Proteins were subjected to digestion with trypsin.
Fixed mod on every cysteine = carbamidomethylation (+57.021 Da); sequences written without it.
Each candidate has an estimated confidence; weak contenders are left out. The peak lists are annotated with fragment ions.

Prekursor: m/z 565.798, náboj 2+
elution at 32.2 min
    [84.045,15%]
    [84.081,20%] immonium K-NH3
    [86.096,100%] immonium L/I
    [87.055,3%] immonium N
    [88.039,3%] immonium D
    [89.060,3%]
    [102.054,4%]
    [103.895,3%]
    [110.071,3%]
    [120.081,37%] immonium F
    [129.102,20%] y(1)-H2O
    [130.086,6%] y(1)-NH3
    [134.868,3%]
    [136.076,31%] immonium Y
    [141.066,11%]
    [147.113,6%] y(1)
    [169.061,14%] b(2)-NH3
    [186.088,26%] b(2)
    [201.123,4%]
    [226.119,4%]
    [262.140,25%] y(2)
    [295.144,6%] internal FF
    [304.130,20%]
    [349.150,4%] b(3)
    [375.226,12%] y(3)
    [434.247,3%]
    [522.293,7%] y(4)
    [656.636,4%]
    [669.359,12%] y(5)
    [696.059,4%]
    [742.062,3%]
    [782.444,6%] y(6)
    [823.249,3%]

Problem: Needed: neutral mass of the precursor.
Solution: 1129.581 Da, which is the difference m/z − 1.00728 multiplied by 2.

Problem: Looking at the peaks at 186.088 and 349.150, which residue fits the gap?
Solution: For a gap of 163.062, the match is tyrosine (Y), with residue mass 163.063.

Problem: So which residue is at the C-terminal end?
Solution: Residue: lysine (K).

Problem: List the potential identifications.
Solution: {"ANYLFFIDK": "99%"}

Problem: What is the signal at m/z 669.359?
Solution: Ion y(5) is the peak at m/z 669.359: the last 5 residues (FFIDK), charge 1+.

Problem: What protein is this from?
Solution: Protein translocase subunit SecA (secA, O25475, Helicobacter pylori), residues 305 to 313.

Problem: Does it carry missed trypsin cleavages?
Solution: Count: 0.